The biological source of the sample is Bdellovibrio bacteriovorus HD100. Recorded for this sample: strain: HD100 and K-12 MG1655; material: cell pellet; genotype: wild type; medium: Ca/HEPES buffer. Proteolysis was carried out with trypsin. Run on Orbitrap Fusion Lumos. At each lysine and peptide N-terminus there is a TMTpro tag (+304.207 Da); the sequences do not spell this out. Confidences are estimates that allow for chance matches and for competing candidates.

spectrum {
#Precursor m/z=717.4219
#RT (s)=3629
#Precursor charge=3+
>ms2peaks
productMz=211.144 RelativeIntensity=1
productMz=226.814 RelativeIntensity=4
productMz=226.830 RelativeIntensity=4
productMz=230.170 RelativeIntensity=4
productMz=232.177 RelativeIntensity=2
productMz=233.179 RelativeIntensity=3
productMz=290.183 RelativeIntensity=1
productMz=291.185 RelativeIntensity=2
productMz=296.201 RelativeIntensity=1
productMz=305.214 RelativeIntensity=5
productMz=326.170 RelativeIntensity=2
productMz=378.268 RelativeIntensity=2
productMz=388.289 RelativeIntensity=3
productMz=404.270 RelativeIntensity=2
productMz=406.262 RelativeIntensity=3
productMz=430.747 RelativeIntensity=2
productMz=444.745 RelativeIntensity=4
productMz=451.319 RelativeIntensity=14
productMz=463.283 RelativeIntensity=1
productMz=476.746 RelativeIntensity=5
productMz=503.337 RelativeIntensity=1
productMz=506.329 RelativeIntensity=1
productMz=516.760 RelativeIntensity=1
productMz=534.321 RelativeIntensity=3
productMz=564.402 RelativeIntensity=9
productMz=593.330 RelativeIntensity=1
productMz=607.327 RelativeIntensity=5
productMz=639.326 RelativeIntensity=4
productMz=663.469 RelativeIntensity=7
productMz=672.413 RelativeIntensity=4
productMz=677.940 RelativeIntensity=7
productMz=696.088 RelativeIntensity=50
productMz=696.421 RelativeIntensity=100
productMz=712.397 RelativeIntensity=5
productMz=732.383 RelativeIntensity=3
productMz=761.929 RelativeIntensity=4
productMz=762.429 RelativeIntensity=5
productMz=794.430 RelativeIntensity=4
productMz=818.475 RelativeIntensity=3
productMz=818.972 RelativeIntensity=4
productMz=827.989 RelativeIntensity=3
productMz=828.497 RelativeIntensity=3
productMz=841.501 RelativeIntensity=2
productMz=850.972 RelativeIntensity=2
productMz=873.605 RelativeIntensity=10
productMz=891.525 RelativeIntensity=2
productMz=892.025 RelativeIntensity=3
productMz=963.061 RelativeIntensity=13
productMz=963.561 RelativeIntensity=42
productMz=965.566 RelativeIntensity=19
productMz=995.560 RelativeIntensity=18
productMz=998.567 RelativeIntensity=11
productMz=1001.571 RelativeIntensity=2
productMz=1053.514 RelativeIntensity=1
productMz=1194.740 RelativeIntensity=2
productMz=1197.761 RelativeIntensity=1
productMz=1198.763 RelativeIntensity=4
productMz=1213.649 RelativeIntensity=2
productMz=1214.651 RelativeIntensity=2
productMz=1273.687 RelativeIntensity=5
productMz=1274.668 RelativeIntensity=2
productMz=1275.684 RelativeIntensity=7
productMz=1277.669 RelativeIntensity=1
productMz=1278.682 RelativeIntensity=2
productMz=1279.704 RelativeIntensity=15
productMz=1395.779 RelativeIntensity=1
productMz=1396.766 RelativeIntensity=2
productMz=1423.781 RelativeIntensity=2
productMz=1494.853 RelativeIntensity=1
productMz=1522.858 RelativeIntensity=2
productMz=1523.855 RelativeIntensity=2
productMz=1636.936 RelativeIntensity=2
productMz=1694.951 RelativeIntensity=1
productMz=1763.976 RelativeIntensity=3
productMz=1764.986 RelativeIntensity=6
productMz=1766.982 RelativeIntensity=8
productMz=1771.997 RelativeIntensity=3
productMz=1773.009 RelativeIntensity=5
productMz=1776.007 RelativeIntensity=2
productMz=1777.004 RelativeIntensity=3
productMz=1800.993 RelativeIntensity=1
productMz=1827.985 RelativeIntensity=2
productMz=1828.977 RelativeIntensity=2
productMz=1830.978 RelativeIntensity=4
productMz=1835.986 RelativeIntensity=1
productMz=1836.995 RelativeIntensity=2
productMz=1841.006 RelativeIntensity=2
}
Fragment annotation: 451.319 = y1 +K | 564.402 = y2 +I | 663.469 = y3 +V | 873.605 = y5 +PI | 1198.763 = y8 +PVE | 677.940 = y9^2 +R | 406.262 = b1 +T | 463.283 = b2 +G | 534.321 = b3 +A | 476.746 = b6^2 +M[Oxidation]DR | 639.326 = b9^2 +PVE | 732.383 = b5-CH4SO | 516.760 = b7-NH3^2 | 1213.649 = b9-CH4SO | 1423.781 = b11-CH4SO | 1522.858 = b12-CH4SO | 378.268 = a1 | 506.329 = a3 | 696.088 = prec-CH4SO^3 | 305.214 = whole tag | 696.421 = prec-CH4SO^3+i | 1214.651 = b9-CH4SO+i | 1523.855 = b12-CH4SO+i
Top hit: TGAM[Oxidation]DRPVEPIVIK
Probability correct: 0.90
Calculated mass: 2149.2426 Da
Precursor error: +0.6 ppm
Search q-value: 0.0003
Neutral mass: 2149.244 Da
Order taken from the database: M4-D5, P7-E9, P10-I11